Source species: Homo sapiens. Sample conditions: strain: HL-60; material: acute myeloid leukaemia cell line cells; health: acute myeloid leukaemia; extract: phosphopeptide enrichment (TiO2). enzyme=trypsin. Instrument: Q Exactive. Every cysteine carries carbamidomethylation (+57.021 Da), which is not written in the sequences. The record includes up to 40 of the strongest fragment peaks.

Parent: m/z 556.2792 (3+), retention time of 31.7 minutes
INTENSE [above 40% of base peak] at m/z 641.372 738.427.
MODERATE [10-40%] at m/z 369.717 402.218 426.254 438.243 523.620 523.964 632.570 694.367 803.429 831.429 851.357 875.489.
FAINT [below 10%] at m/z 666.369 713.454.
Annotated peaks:
y6 641.372
y7 738.427
y7^2 369.717
y8 875.489
y8^2 438.243
b6-H3PO4 694.367
b7-H3PO4 831.429
parent-H3PO4^3 523.620
Candidates, best first:
#1 S(+79.97)LFINHHPPGQIAR 0.60